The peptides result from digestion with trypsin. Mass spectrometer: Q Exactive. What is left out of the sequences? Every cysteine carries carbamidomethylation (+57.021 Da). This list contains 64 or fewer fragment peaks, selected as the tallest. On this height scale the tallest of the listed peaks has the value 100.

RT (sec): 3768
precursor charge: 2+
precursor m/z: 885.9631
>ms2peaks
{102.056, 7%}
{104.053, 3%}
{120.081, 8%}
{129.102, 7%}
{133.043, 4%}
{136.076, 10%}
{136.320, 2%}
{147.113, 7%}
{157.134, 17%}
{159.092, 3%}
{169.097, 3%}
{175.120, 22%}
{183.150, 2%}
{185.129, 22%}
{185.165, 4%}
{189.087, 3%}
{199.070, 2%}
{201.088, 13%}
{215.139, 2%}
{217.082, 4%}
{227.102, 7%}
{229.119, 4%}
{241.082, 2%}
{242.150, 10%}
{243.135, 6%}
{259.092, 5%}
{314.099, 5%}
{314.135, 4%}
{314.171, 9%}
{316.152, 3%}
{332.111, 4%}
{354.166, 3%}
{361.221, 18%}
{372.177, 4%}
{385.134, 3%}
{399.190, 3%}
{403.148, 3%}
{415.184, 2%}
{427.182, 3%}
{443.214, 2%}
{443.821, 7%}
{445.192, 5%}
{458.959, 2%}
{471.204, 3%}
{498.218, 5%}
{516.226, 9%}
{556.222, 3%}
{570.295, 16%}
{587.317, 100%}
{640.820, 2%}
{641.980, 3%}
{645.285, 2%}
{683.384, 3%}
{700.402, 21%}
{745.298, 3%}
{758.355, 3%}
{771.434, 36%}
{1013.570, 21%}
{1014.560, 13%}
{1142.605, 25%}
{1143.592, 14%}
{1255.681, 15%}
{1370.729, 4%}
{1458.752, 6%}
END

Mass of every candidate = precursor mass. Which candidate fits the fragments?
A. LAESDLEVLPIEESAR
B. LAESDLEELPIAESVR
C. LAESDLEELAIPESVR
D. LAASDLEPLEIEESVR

C = LAESDLEELAIPESVR. For the b and y ions, the match counts are 9 for A, 11 for B, 13 for C and 3 for D.

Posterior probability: 99%
Peak identities: [(102.056, "E immonium"), (157.134, "a2"), (175.120, "y1"), (185.129, "b2"), (189.087, "ES-CO internal"), (199.070, "ES-H2O internal"), (201.088, "AE internal"), (215.139, "LE-CO internal"), (217.082, "ES internal"), (227.102, "PE internal"), (229.119, "DL internal"), (241.082, "EE-H2O internal"), (243.135, "LE internal"), (259.092, "EE internal"), (314.099, "ESD-H2O internal"), (314.135, "PES internal"), (314.171, "b3"), (316.152, "SDL internal"), (332.111, "ESD internal"), (354.166, "LEE-H2O internal"), (361.221, "y3"), (372.177, "LEE internal"), (403.148, "AESD internal"), (443.214, "EELA internal"), (445.192, "ESDL internal"), (498.218, "b5-H2O"), (516.226, "b5"), (570.295, "y5-NH3"), (587.317, "y5"), (683.384, "y6-NH3"), (700.402, "y6"), (758.355, "b7"), (771.434, "y7"), (1013.570, "y9"), (1142.605, "y10"), (1255.681, "y11"), (1370.729, "y12")]